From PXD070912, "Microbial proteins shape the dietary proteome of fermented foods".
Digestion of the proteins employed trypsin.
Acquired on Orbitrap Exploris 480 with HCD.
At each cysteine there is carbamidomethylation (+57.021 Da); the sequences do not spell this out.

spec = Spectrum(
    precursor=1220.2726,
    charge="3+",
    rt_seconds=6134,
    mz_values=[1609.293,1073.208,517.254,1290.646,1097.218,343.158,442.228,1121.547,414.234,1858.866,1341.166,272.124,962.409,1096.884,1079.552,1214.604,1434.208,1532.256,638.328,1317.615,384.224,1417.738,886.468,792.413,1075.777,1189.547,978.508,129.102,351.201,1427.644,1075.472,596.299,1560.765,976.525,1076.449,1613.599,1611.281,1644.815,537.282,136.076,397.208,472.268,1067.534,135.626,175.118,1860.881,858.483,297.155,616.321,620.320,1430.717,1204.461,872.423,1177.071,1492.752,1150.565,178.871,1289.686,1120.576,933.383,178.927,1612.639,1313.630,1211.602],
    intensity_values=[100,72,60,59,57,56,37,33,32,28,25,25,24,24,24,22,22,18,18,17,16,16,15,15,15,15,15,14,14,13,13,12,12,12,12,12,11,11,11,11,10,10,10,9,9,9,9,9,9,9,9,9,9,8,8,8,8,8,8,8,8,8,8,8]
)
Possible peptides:
  VN[Deamidated]GVAPGPVWTPIQPASKPAEMIQNLGCEVPMNR: highly likely
PTMs: deamidation on N2
Calculated mass: 3657.8106 Da
Intensity explained: 66%
Cleavages seen: 17 of 33
Stretches of unproven order: V1-G3, P8-V9, P12-I13, P15-K18, P19-I23, N25-L26, G27-E29, P31-N33
Peak identities: 175.118 -> y1, 272.124 -> b3, 297.155 -> int(QPA), 343.158 -> int(N[Deamidated]GVA), 351.201 -> int(PGPV), 384.224 -> int(PASK), 414.234 -> a5, 442.228 -> b5, 517.254 -> y4, 537.282 -> int(PGPVW), 596.299 -> b7, 616.321 -> y5, 638.328 -> int(PGPVWT), 792.413 -> b9, 962.409 -> y8, 976.525 -> b20-17(2+), 978.508 -> b10, 1079.552 -> b11, 1121.547 -> y20(2+), 1177.071 -> y21-17(2+), 1189.547 -> y10, 1214.604 -> prec-17(3+), 1289.686 -> b13, 1290.646 -> y23(2+), 1317.615 -> y11, 1341.166 -> y24(2+), 1417.738 -> b14, 1434.208 -> y25(2+), 1532.256 -> y27(2+), 1560.765 -> y28(2+), 1609.293 -> y29(2+), 1611.281 -> b31-18(2+), 1644.815 -> y30(2+), 1858.866 -> y16